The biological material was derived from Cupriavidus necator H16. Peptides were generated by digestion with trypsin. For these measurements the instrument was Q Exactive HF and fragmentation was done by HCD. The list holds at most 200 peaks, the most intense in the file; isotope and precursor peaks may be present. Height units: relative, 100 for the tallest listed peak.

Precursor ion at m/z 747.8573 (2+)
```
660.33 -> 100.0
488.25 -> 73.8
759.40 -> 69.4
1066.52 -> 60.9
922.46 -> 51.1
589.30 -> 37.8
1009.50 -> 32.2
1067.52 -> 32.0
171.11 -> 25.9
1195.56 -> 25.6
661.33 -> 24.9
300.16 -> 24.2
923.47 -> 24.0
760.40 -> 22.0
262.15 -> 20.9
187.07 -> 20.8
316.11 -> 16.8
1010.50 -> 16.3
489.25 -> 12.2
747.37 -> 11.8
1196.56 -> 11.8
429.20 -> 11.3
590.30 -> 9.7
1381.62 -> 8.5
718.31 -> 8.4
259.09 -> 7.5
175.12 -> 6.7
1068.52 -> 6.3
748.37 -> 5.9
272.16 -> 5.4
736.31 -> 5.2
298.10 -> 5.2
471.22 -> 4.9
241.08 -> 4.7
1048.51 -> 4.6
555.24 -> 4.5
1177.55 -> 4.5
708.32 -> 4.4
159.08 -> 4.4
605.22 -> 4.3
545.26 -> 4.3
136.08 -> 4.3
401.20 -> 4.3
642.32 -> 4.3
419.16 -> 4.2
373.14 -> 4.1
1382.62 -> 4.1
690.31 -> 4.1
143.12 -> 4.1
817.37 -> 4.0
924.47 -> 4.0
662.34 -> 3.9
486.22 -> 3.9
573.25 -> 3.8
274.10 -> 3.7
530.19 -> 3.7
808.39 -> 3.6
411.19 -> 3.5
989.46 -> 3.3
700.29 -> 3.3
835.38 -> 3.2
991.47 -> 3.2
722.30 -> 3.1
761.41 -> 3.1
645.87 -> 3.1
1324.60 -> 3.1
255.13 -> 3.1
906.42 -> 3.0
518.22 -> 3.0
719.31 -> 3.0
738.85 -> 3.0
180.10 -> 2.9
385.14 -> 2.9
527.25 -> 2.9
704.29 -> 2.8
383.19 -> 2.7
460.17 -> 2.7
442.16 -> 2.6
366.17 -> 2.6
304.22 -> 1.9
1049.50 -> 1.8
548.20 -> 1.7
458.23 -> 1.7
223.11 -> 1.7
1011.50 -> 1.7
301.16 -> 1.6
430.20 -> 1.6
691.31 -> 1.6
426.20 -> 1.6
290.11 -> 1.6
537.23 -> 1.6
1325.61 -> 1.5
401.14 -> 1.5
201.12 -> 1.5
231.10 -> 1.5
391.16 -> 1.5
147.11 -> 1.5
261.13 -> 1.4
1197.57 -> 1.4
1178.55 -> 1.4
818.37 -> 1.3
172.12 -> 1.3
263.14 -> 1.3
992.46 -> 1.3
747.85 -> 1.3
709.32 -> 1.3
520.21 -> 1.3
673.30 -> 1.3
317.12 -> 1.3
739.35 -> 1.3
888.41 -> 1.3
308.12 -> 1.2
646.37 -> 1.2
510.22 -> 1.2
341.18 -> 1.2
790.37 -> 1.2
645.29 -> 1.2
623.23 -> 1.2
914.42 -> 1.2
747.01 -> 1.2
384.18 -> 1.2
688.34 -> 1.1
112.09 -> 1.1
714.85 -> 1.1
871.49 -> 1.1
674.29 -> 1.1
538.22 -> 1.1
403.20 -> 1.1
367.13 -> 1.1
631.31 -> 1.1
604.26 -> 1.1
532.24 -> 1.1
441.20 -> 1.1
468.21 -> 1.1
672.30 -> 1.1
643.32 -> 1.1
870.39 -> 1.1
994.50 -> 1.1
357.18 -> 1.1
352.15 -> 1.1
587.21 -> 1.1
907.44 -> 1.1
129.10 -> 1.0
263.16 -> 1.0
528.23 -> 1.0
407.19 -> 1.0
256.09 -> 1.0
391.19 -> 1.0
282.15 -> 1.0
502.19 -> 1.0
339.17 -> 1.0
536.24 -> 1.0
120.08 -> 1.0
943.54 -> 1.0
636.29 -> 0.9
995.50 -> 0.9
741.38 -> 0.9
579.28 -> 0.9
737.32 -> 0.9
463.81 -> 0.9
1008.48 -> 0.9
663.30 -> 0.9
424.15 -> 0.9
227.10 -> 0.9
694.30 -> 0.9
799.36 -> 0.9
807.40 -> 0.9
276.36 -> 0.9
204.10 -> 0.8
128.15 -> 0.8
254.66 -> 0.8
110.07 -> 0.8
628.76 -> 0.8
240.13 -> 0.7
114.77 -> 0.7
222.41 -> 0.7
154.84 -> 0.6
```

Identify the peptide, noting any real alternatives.
LGEEGSYVATPESR
Reliability: very high, 99%
Alternative assignments: nothing close

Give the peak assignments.
660.33 y6+, 488.25 y4+, 759.40 y7+, 1066.52 y10+, 922.46 y8+, 589.30 y5+, 1009.50 y9+, 1067.52 y10+ isotope, 171.11 b2+, 1195.56 y11+, 661.33 y6+ isotope, 300.16 b3+, 923.47 y8+ isotope, 760.40 y7+ isotope, 262.15 y2+, 187.07 int GE, 316.11 int GEE, 1010.50 y9+ isotope, 489.25 y4+ isotope, 1196.56 y11+ isotope, 429.20 b4+, 590.30 y5+ isotope, 1381.62 y13+, 718.31 b7-H2O+, 259.09 int EE, 175.12 y1+, 1068.52 y10+ 2nd isotope, 272.16 a3+, 736.31 b7+, 298.10 int GEE-H2O, 471.22 y4-NH3+, 241.08 int EE-H2O, 1048.51 y10-H2O+, 555.24 b6-H2O+, 1177.55 y11-H2O+, 708.32 a7+, 159.08 int GE-CO, 136.08 imm Y, 401.20 a4+, 642.32 y6-H2O+, 373.14 int GEEG, 1382.62 y13+ isotope, 143.12 a2+, 817.37 b8-H2O+, 924.47 y8+ 2nd isotope, 662.34 y6+ 2nd isotope, 486.22 b5+, 573.25 b6+, 274.10 int EGS, 411.19 b4-H2O+, 989.46 b10-H2O+, 835.38 b8+, 761.41 y7+ 2nd isotope, 1324.60 y12+, 906.42 b9+, 719.31 b7-H2O+ isotope, 738.85 prec-H2O++, 1049.50 y10-H2O+ isotope, 458.23 a5+, 1011.50 y9+ 2nd isotope, 301.16 b3+ isotope, 430.20 b4+ isotope, 290.11 int GSY-H2O, 1325.61 y12+ isotope, 231.10 int EE-CO, 1197.57 y11+ 2nd isotope, 1178.55 y11-H2O+ isotope, 818.37 b8-H2O+ isotope, 172.12 b2+ isotope, 263.14 int YV, 709.32 a7+ isotope, 317.12 int GEE isotope, 739.35 prec-H2O++ isotope, 888.41 b9-H2O+, 308.12 int GSY, 112.09 imm R-NH3, 468.21 b5-H2O+, 643.32 y6-H2O+ isotope, 263.16 y2+ isotope, 407.19 int GSYV, 256.09 int EGS-H2O, 391.19 y3+, 282.15 b3-H2O+, 737.32 b7+ isotope, 227.10 int PE